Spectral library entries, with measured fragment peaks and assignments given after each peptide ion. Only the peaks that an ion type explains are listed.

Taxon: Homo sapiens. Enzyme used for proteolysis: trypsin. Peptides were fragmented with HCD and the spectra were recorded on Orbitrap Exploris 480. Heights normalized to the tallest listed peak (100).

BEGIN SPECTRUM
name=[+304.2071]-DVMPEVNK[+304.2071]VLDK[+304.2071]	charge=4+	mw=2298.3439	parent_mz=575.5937
|mass|rel_int|assignment|
|:-:|:-:|:-:|
|185.165|3|internal-VL-CO|
|199.107|21|internal-PE-CO|
|201.123|2|internal-EV-CO|
|213.160|1|internal-VL|
|214.118|5|internal-VN|
|227.102|42|internal-PE|
|229.118|1|internal-EV|
|305.214|37|tag ion|
|326.170|6|internal-PEV|
|420.241|47|b1|
|440.213|6|internal-PEVN|
|451.319|29|y1|
|491.314|10|a2|
|504.383|2|internal-K[+304.2071]V-CO|
|519.309|73|b2|
|519.354|3|internal-NK[+304.2071]-CO|
|532.377|2|internal-K[+304.2071]V|
|547.352|21|internal-NK[+304.2071]|
|566.346|41|y2|
|605.904|4|y5++|
|622.354|11|a3|
|646.420|14|internal-VNK[+304.2071]|
|650.349|100|b3|
|662.925|7|y6++|
|679.430|33|y3|
|712.460|3|y7++|
|745.488|2|internal-VNK[+304.2071]V|
|759.507|1|internal-NK[+304.2071]VL|
|760.486|1|y4-H2O|
|761.432|6|b8++|
|775.463|3|internal-EVNK[+304.2071]|
|778.498|10|y4|
|825.507|3|y9++|
|848.449|4|a5|
|872.513|5|internal-PEVNK[+304.2071]|
|876.444|31|b5|
|971.583|1|internal-PEVNK[+304.2071]V|
|975.507|2|b6|
END SPECTRUM
Confidence in the match: near certain

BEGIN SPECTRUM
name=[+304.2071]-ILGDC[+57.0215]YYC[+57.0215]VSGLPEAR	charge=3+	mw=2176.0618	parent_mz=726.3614
|mass|rel_int|assignment|
|:-:|:-:|:-:|
|112.087|2|imm(R-NH3)|
|136.076|100|imm(Y)|
|158.092|3|y1-NH3|
|169.097|2|internal-VS-H2O|
|171.113|2|internal-LG|
|173.056|2|internal-GD|
|175.119|14|y1|
|187.108|2|internal-VS|
|199.108|5|internal-PE-CO|
|226.119|1|internal-VSG-H2O|
|227.103|6|internal-PE|
|229.129|3|y2-NH3|
|232.111|6|internal-C[+57.0215]V-CO|
|244.129|1|internal-VSG|
|246.156|16|y2|
|260.106|2|internal-C[+57.0215]V|
|286.140|2|internal-LGD|
|296.106|3|internal-C[+57.0215]Y-CO|
|298.140|4|internal-PEA|
|305.214|5|tag ion|
|324.101|4|internal-C[+57.0215]Y|
|329.128|1|internal-C[+57.0215]VS-H2O|
|333.086|1|internal-GDC[+57.0215]|
|347.138|1|internal-C[+57.0215]VS|
|390.304|4|a1|
|404.161|1|internal-C[+57.0215]VSG|
|418.298|23|b1|
|455.225|12|y4-NH3|
|472.251|18|y4|
|531.383|14|b2|
|585.335|3|y5|
|588.404|5|b3|
|642.357|13|y6|
|703.431|21|b4|
|729.389|33|y7|
|828.457|14|y8|
|835.466|8|a5|
|863.461|25|b5|
|988.488|15|y9|
|998.530|7|a6|
|1026.525|14|b6|
|1151.552|5|y10|
|1161.595|2|a7|
|1189.588|4|b7|
END SPECTRUM
Confidence in the match: near certain

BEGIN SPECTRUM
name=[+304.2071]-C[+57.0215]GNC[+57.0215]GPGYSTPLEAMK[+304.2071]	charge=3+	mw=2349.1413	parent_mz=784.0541
|mass|rel_int|assignment|
|:-:|:-:|:-:|
|136.076|77|imm(Y)|
|212.103|12|internal-GPG|
|305.214|19|tag ion|
|308.124|4|internal-GYS|
|318.145|17|internal-PGY|
|340.186|19|internal-PLE|
|405.176|8|internal-PGYS|
|411.224|11|internal-PLEA|
|451.320|100|y1|
|465.245|14|b1|
|496.792|5|y6++|
|522.267|7|b2|
|582.360|43|y2|
|636.311|28|b3|
|653.397|44|y3|
|764.430|7|y4-H2O|
|768.344|14|a4|
|782.440|34|y4|
|796.340|30|b4|
|825.365|5|a5|
|836.335|11|b5-NH3|
|853.361|72|b5|
|895.522|9|y5|
|990.408|5|b7-NH3|
|992.577|39|y6|
|1007.435|39|b7|
|1142.504|10|a8|
|1170.500|10|b8|
|1239.519|4|b9-H2O|
|1257.530|6|b9|
|1340.572|4|b10-H2O|
|1358.577|4|b10|
END SPECTRUM
Confidence in the match: near certain

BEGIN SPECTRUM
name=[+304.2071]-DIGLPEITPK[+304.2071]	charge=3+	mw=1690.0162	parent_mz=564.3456
|mass|rel_int|assignment|
|:-:|:-:|:-:|
|171.113|1|internal-IG|
|199.107|11|internal-TP|
|215.139|3|internal-IT|
|227.102|23|internal-PE|
|274.690|11|y2++|
|305.214|29|tag ion|
|312.191|2|internal-ITP|
|340.186|4|internal-LPE|
|420.241|8|b1|
|441.234|1|internal-PEIT|
|451.319|100|y1|
|505.329|1|a2|
|533.325|6|b2|
|548.372|35|y2|
|590.346|29|b3|
|649.420|5|y3|
|675.435|13|a4|
|703.430|33|b4|
|901.531|2|a6|
|929.525|10|b6|
END SPECTRUM
Confidence in the match: near certain

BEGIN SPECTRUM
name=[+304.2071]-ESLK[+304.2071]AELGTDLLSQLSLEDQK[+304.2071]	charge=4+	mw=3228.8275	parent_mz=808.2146
|mass|rel_int|assignment|
|:-:|:-:|:-:|
|173.128|10|internal-SL-CO|
|201.087|3|internal-AE|
|201.123|13|internal-SL|
|215.139|2|internal-EL-CO|
|216.098|12|internal-SQ|
|217.082|2|internal-TD|
|225.123|2|internal-EL-H2O|
|229.118|3|internal-DL|
|242.150|2|internal-QL|
|243.134|4|internal-EL|
|244.093|3|internal-DQ|
|305.214|11|tag ion|
|311.170|4|internal-LSQ-H2O|
|329.182|4|internal-LSQ|
|330.167|2|internal-TDL|
|371.192|2|internal-AELG|
|387.186|5|internal-LGTD|
|434.257|5|b1|
|451.319|39|y1|
|521.289|3|b2|
|533.841|17|b4++|
|561.369|2|y2-H2O|
|562.351|11|y2-NH3|
|569.359|15|b5++|
|579.378|22|y2|
|633.881|43|b6++|
|690.423|26|b7++|
|694.405|28|y3|
|718.933|8|b8++|
|760.452|2|b9-H2O++|
|769.456|8|b9++|
|780.444|2|y11-H2O++|
|805.434|4|y4-H2O|
|817.965|4|b10-H2O++|
|823.448|21|y4|
|826.970|100|b10++|
|883.512|37|b11++|
|936.531|7|y5|
|940.055|12|b12++|
|974.565|9|b13-H2O++|
|983.574|7|b13++|
|1005.552|2|y6-H2O|
|1023.562|11|y6|
|1038.593|3|b14-H2O++|
|1047.601|3|b14++|
|1136.648|2|y7|
|1139.153|2|b16-NH3++|
END SPECTRUM
Confidence in the match: near certain